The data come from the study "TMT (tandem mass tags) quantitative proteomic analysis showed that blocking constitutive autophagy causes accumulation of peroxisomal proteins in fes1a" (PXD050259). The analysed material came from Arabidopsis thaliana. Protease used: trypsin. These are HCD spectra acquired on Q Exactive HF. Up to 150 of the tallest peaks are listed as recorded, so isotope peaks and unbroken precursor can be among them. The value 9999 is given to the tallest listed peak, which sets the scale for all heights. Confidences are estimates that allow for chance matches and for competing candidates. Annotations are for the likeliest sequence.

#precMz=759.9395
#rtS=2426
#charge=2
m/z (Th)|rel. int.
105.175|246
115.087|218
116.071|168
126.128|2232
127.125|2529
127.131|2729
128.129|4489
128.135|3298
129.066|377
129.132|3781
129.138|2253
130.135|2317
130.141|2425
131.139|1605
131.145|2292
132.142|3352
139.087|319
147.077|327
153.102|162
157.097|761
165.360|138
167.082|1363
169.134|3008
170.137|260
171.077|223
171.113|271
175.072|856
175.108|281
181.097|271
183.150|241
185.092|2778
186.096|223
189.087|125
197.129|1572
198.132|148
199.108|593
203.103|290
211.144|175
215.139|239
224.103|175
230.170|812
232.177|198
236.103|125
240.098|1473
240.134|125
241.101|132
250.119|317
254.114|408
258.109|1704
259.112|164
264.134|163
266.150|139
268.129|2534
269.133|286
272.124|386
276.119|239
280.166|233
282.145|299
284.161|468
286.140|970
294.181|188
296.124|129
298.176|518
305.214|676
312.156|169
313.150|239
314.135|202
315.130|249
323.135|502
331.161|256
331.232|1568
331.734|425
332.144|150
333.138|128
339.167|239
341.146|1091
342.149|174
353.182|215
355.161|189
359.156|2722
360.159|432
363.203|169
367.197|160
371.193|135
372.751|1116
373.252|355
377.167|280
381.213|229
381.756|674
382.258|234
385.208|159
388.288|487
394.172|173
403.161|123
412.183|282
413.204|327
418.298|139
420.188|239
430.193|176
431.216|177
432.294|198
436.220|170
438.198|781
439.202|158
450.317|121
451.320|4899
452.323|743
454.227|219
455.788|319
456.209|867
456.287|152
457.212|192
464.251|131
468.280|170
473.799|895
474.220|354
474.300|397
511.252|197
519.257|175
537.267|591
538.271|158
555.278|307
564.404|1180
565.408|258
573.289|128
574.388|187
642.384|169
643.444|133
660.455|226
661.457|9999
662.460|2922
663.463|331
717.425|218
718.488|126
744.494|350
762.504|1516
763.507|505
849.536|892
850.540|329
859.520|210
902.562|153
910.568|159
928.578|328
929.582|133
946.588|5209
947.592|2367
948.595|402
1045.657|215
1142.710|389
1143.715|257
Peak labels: 451.320 y1 +K(+304.21); 564.404 y2 +L; 661.457 y3 +P; 762.504 y4 +T; 849.536 y5 +S; 946.588 y6 +P; 473.799 y6^2+; 1045.657 y7 +V; 1142.710 y8 +P; 175.072 b2 +SS; 276.119 b3 +T; 377.167 b4 +T; 474.220 b5 +P; 573.289 b6 +V; 643.444 y3-H2O; 744.494 y4-H2O; 928.578 y6-H2O; 258.109 b3-H2O; 359.156 b4-H2O; 456.209 b5-H2O; 555.278 b6-H2O; 147.077 a2; 157.097 int(PS-CO); 167.082 int(PS-H2O); 169.134 int(PV-CO); 171.077 int(ST-H2O); 171.113 int(TP-CO); 175.108 int(TT-CO); 181.097 int(TP-H2O); 183.150 int(PL-CO); 185.092 int(PS); 189.087 int(ST); 197.129 int(PV); 199.108 int(TP); 203.103 int(TT); 211.144 int(PL); 266.150 int(VPS-H2O); 268.129 int(PST-H2O); 280.166 int(TPV-H2O); 284.161 int(VPS); 286.140 int(PST); 294.181 int(PVP); 298.176 int(TPV); 381.213 int(PVPS); 385.208 int(VPST); 305.214 whole tag; 126.128 reporter ion; 127.125 reporter ion; 127.131 reporter ion; 128.129 reporter ion; 128.135 reporter ion; 129.132 reporter ion; 129.138 reporter ion; 130.135 reporter ion; 130.141 reporter ion; 131.139 reporter ion; 131.145 reporter ion; 132.142 reporter ion; 170.137 int(PV-CO) 13C; 186.096 int(PS) 13C; 198.132 int(PV) 13C; 259.112 b3-H2O 13C; 269.133 int(PST-H2O) 13C; 360.159 b4-H2O 13C; 452.323 y1 13C; 457.212 b5-H2O 13C; 474.300 y6^2+ 13C; 565.408 y2 13C; 662.460 y3 13C; 663.463 y3 13C2; 763.507 y4 13C; 850.540 y5 13C; 929.582 y6-H2O 13C; 947.592 y6 13C; 948.595 y6 13C2; 1143.715 y8 13C
Call: SSTTPVPSTPLK(+304.21) (99%)
Modified residues: a TMTpro tag on K12
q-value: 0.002